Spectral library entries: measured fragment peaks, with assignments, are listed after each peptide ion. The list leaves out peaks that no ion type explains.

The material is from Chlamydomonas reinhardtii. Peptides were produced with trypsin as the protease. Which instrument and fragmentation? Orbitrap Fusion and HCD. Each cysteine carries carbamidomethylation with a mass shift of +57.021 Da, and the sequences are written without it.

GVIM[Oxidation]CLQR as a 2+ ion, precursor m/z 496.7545
129.102	72	a2+
157.097	16	b2+
175.119	24	y1+
270.181	15	b3+
303.177	18	y2+
330.168	13	y5-CH4SO++
362.167	20	y5++
386.710	19	y6-CH4SO++
416.261	13	y3+
418.709	56	y6++
464.755	24	prec-CH4SO++
576.292	83	y4+
659.329	65	y5-CH4SO+
723.328	100	y5+
772.413	57	y6-CH4SO+
836.413	43	y6+
Certainty: firm, 99%

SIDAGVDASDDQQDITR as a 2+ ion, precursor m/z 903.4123
173.128	58	a2+
316.150	29	b3+
389.249	32	y3+
426.198	31	b5-H2O+
444.209	32	b5+
504.275	28	y4+
632.338	30	y5+
990.447	46	y8+
1077.479	56	y9+
1148.516	51	y10+
1174.493	30	b12+
1263.544	100	y11+
1419.631	50	y13+
Certainty: firm, 99%

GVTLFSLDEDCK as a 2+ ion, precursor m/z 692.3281
120.081	13	imm F
129.102	29	a2+
147.113	8	y1+
157.097	17	b2+
187.144	41	int(TL-CO)
215.139	14	int(TL)
233.165	5	int(LF-CO)
240.134	44	b3-H2O+
258.145	71	b3+
261.160	5	int(LF)
290.116	6	y2-NH3+
307.143	43	y2+
343.234	8	a4+
353.218	36	b4-H2O+
371.228	11	b4+
422.170	14	y3+
490.302	8	a5+
507.216	12	y8++
518.296	7	b5+
533.204	5	y4-H2O+
551.213	15	y4+
666.239	36	y5+
683.322	6	prec-H2O++
779.323	19	y6+
866.355	79	y7+
995.414	9	y8-H2O+
1013.424	100	y8+
1126.510	13	y9+
1227.553	8	y10+
Certainty: firm, 99%

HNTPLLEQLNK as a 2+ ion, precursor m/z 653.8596
110.071	48	imm H
129.102	30	y1-H2O+
252.109	100	b2+
261.154	21	y2+
353.156	35	b3+
502.297	33	y4+
563.297	25	b5+
644.853	61	prec-H2O++
645.344	25	prec-NH3++
933.478	25	b8+
954.560	52	y8+
1055.608	35	y9+
Certainty: firm, 99%

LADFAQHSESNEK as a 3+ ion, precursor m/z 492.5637
120.081	18	imm F
129.102	46	y1-H2O+
147.113	29	y1+
157.133	53	a2+
185.128	18	b2+
415.685	21	y7++
588.768	21	y10++
646.281	63	y11++
681.800	100	y12++
693.304	44	y6+
830.364	24	y7+
Certainty: firm, 99%